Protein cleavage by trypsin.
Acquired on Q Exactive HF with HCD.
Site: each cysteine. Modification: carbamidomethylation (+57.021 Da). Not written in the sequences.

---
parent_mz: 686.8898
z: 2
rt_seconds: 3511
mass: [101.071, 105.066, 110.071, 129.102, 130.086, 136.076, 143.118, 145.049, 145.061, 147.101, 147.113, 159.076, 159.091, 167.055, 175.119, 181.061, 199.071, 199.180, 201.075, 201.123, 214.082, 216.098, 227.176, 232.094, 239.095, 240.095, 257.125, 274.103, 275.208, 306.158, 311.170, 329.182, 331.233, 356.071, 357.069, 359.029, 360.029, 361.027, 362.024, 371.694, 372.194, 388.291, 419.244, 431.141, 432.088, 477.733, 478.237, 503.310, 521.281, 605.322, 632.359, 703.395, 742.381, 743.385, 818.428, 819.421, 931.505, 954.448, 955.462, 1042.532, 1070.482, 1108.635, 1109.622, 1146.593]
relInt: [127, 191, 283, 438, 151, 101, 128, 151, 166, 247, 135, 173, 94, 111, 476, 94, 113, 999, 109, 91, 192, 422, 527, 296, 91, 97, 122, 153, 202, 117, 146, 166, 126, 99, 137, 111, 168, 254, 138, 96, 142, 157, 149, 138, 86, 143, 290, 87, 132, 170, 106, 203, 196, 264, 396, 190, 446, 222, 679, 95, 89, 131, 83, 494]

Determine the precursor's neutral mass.
Computed: 1371.765 Da. Method: (m/z − 1.00728) × 2.

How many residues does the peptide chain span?
Peptide length = 12 residues.

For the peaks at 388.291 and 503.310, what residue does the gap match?
The residue mass of aspartate (D) is 115.027, which matches the gap of 115.019.

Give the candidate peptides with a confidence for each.
LLSQLDAEDIKK
Probability: 0.99

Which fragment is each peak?
101.071 imm(Q), 129.102 y(1)-H2O+, 130.086 y(1)-NH3+, 147.113 y(1)+, 199.180 a(2)+, 227.176 b(2)+, 275.208 y(2)+, 311.170 int. LSQ-H2O, 329.182 int. LSQ, 388.291 y(3)+, 431.141 int. DAED, 503.310 y(4)+, 521.281 y(9)-H2O++, 605.322 b(11)-NH3++, 632.359 y(5)+, 703.395 y(6)+, 818.428 y(7)+, 931.505 y(8)+, 1042.532 y(9)-NH3+, 1146.593 y(10)+

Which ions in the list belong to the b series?
b2.

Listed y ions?
y1, y2, y3, y4, y5, y6, y7, y8 and y10.

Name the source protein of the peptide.
Calmodulin (CHLRE_01g003524v5, A0A2K3E512), residues 202 to 213 (other genes whose proteins hold it: 1).